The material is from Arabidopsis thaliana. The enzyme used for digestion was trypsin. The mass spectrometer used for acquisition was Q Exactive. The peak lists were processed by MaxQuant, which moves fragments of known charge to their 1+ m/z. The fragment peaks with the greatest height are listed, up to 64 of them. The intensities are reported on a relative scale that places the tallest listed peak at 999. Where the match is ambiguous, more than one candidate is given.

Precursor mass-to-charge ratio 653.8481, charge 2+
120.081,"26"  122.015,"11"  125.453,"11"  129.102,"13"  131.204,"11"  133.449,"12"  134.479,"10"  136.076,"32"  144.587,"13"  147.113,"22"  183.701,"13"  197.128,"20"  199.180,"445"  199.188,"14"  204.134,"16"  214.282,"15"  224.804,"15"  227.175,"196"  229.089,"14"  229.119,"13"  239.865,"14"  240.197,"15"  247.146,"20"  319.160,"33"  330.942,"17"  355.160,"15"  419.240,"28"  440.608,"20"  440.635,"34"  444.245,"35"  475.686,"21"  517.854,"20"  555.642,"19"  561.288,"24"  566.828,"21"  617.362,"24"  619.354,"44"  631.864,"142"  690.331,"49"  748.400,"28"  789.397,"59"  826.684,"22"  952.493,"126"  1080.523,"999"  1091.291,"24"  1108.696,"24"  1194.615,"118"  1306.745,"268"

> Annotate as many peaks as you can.
120.081: imm. F
129.102: y1-H2O+
147.113: y1+
199.180: a2+
204.134: y2+
227.175: b2+
229.119: internal VE
319.160: y3+
561.288: y5+
617.362: b6+
690.331: y6+
789.397: y7+
1080.523: y10+

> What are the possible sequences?
LLGSFVEEIDGK (0.99)

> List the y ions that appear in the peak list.
y1, y2, y3, y5, y6, y7 and y10.

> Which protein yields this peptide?
Auxin transport protein BIG (BIG, Q9SRU2), residues 1359 to 1370; the same sequence is also encoded elsewhere (other genes: 4).